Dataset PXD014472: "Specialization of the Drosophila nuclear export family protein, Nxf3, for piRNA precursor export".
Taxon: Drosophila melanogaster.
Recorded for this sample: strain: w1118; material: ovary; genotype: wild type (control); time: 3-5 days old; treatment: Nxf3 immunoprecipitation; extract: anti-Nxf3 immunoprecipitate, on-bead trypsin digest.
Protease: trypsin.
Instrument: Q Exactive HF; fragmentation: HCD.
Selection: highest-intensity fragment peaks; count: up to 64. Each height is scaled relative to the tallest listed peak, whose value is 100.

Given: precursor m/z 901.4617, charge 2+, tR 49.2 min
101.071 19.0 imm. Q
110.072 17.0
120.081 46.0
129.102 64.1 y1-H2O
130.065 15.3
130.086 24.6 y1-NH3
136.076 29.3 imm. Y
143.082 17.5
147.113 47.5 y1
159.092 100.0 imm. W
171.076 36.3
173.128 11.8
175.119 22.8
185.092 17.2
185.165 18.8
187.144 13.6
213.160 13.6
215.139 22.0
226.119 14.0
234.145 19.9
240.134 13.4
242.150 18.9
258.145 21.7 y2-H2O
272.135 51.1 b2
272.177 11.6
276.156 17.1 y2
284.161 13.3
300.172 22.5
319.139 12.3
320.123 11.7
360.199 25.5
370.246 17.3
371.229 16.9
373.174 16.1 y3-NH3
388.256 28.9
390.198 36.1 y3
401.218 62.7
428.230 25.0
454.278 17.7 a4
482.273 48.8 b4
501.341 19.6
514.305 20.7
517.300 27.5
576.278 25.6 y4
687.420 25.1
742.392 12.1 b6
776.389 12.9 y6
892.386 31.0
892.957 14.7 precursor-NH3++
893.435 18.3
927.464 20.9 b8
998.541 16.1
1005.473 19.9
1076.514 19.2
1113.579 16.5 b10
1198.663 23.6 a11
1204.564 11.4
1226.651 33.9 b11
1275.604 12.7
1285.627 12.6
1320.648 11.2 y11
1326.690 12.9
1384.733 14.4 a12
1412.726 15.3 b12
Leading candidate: RDPLPYGQVSLWNEK
Est. probability: 90%
Modified residues: none | Theoretical neutral mass: 1800.9159 Da | Cleavages seen: 10 of 14 | Residues whose order the peaks leave open: R1-D2, P3-L4, P5-Y6, G7-Q8